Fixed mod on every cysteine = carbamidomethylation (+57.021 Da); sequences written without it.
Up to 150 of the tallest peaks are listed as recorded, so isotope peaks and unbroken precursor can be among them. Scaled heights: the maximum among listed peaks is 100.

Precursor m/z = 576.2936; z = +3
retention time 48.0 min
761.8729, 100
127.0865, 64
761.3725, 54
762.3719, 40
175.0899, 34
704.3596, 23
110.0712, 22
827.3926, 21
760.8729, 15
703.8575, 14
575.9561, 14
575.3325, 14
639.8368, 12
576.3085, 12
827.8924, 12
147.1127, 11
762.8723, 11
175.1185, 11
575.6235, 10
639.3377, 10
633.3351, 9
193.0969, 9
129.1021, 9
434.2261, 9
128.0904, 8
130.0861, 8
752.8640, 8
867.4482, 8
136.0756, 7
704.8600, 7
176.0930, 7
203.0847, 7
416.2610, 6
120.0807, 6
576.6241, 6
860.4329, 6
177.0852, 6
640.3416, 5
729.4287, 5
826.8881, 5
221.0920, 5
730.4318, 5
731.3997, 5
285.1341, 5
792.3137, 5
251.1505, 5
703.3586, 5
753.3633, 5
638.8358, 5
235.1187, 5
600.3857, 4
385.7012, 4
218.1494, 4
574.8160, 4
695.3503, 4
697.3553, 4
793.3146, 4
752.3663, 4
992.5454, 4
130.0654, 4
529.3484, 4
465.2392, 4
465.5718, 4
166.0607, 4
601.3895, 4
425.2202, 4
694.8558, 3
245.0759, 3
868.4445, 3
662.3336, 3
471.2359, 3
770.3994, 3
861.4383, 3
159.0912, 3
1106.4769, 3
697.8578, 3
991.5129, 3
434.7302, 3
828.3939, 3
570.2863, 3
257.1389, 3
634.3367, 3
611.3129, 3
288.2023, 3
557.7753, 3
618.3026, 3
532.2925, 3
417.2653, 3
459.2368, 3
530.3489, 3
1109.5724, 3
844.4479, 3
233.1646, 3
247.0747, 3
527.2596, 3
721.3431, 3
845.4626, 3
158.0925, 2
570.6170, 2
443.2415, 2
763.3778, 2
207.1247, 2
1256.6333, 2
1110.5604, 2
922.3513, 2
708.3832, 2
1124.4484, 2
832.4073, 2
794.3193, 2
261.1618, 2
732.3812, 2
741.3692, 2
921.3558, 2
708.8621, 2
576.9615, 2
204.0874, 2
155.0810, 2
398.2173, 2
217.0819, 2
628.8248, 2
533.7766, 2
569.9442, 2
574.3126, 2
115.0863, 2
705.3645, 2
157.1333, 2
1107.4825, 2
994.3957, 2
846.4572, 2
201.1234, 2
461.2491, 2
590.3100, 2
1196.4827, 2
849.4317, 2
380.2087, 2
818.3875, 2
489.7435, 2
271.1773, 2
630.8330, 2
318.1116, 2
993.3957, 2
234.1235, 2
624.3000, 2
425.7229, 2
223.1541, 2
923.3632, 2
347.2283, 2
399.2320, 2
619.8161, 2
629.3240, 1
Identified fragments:
y1 +K: 147.1127
y2 +A: 218.1494
y4 +GW: 461.2491
y5 +A: 532.2925
y6 +T: 633.3351
y7 +H: 770.3994
y7++: 385.7012
y8 +P: 867.4482
y8++: 434.2261
y10 +LE: 1109.5724
y11 +F: 1256.6333
y11++: 628.8248
y12++ +H: 697.3553
y12+++: 465.2392
b2 +GY: 221.0920
b4 +LH: 471.2359
b5 +F: 618.3026
b7 +LE: 860.4329
b12++: 662.3336
y1-H2O: 129.1021
y1-NH3: 130.0861
y2-NH3: 201.1234
y4-H2O: 443.2415
y8-H2O: 849.4317
y8-H2O++: 425.2202
y9-H2O++: 489.7435
y11-H2O++: 619.8161
b2-H2O: 203.0847
a2: 193.0969
a5: 590.3100
precursor-H2O+++: 570.2863
int LHF: 398.2173
int HFLE: 527.2596
Imm-H: 110.0712
Imm-F: 120.0807
Imm-Y: 136.0756
Imm-W: 159.0912
b2-H2O isotope: 204.0874
y8-H2O++ isotope: 425.7229
y8++ isotope: 434.7302
y12+++ isotope: 465.5718
precursor-H2O+++ isotope: 570.6170
y11++ isotope: 629.3240
y6 isotope: 634.3367
y12++ isotope: 697.8578
b7 isotope: 861.4383
y8 isotope: 868.4445
Candidate: GYLHFLEPHTAGWAK [secure]
Mods: none | Formula: C83H115N21O20 | Precursor mass error: -2.2 ppm | From protein: Kinesin-like protein KIF1A (Kif1a, P33173) | Protein positions: 1585-1599 | Organism: Mus musculus | Stretches of unproven order: G1-Y2, L6-E7
Likely co-fragmented peptide: AMDEERFDEAIQLR (3+), giving y1 175.1185, y2 288.2023, b3 318.1116, y3 416.2610, y4 529.3484, y5 600.3857, y6 729.4287, y7 844.4479, b8 994.3957

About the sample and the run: Organisms in this study: Homo sapiens and Mus musculus. Sample conditions: strain: C57BL/6; material: cerebellum; genotype: wild type; extract: whole tissue lysate (8 M urea); method: Orbitrap Exploris 480. Proteins were cut into peptides with trypsin. Fragment ions were generated by HCD.